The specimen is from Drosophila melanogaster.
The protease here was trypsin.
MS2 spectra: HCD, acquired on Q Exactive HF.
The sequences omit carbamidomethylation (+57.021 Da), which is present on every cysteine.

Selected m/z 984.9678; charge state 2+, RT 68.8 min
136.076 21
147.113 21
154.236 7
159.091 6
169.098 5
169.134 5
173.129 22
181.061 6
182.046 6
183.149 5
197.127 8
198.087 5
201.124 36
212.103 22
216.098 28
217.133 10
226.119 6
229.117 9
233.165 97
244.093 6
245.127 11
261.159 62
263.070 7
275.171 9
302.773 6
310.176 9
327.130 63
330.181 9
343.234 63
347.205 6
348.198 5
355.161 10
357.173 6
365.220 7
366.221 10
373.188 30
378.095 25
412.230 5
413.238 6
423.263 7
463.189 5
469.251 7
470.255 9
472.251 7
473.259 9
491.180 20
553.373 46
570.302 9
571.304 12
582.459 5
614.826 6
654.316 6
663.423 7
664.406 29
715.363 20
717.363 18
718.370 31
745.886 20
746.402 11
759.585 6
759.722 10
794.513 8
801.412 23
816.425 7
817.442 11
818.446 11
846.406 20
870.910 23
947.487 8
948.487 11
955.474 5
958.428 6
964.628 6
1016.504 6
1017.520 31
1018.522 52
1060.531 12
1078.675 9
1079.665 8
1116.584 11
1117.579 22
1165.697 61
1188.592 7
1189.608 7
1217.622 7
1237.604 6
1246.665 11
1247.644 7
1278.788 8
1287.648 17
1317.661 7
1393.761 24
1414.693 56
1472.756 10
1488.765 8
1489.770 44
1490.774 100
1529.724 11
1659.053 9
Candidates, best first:
#1 VEPNDPEQTIMYELYK: 99%
PTMs: none
Chemical formula: C88H133N19O30S
Share of listed intensity explained: 15%
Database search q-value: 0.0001
Species: Drosophila melanogaster
Stretches of unproven order: V1-E2, P3-N4, T9-I10, Y12-E13
Ions assigned: y11 at 1414.69; a2 at 201.12; y14^2+ at 870.91; Imm-Y at 136.08; y1 at 147.11; y5 at 715.36; y6 at 846.41; y8 at 1060.53; y12 at 1529.72; y2 at 310.18; b2 at 229.12; y3 at 423.26; y9 at 1188.59; y10 at 1317.66